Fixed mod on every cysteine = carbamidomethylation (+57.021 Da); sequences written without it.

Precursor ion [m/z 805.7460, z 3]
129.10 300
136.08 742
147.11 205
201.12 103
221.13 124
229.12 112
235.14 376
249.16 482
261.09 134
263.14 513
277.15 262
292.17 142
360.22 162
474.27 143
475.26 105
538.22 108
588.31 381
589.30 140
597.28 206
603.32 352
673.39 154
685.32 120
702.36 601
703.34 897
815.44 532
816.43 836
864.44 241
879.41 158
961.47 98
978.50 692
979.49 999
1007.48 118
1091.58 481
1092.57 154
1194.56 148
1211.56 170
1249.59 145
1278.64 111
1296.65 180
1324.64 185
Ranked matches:
* IYKTEGTAMESLLYLNNNNVK: confident
Elemental formula: C106H171N27O35S
Precursor error: +0.4 ppm
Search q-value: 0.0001
Species: Plasmodium falciparum
Interpreted peaks:
  147.11 y1
  360.22 y3
  474.27 y4
  588.31 y5
  702.36 y6
  815.44 y7
  978.50 y8
  1091.58 y9
  277.15 b2
  864.44 b8
  1211.56 b11
  1324.64 b12
  129.10 y1-H2O
  685.32 y6-NH3
  961.47 y8-NH3
  597.28 b11-H2O++
  249.16 a2
  1296.65 a12
  201.12 internal-SL
  261.09 internal-ME
  292.17 internal-YK
  136.08 immonium Y

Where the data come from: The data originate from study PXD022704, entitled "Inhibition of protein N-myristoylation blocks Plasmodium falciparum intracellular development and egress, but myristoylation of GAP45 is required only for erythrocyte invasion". Sample from Plasmodium falciparum 3D7. Sample conditions: strain: 3D7; material: schizont-stage parasites (saponin-lysed infected erythrocytes); treatment: vehicle (DMSO); time: 11 hours labelling, 34 to 45 hours post-invasion; medium: RPMI 1640 with Albumax II; extract: YnMyr-labelled proteins, neutravidin enriched. Enzymatic digestion was performed using trypsin. Mass spectrometer used: Q Exactive.